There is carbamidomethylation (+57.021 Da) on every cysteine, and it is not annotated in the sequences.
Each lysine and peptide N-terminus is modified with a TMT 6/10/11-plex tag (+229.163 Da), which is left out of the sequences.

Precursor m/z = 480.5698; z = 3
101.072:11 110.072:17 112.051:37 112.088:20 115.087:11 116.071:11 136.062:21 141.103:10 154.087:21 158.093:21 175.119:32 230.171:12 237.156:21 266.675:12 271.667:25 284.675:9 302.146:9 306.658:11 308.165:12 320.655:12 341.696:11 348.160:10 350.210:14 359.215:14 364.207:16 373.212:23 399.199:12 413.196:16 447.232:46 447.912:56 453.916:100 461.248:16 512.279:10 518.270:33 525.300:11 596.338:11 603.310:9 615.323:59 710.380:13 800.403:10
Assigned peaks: R-NH3 immonium = 112.088, y1-NH3 = 158.093, y1 = 175.119, tag ion = 230.171, b2 2+ = 237.156, b3-H3PO4 2+ = 271.667, y3-NH3 = 302.146, y7 2+ = 308.165, b3 2+ = 320.655, b5-H3PO4 2+ = 364.207, b5 2+ = 413.196, y5 = 447.232, precursor-H3PO4 3+ = 447.912, b9-H3PO4 2+ = 512.279, y6 = 518.270, y7 = 615.323, y9 = 800.403
Proposed peptide: SRS(+79.97)ANPAGAGSR
Assignment confidence: probable
Not ruled out: S(+79.97)RSANPAGAGSR, outside chance
These differ only in where the modification sits.
Calculated mass: 1438.6881 Da; Error: -0.4 ppm; Intensity explained: 50%; Cleavages seen: 6 of 11; Organism: Mus musculus; Measured neutral mass: 1438.688 Da

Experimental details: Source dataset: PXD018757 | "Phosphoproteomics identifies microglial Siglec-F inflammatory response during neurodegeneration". Taxonomy: Mus musculus. Sample conditions: method: TMT labelled, phosphopeptide enrichment, LC-MS/MS. The protein sample was treated with trypsin for digestion. Fragmentation method: HCD.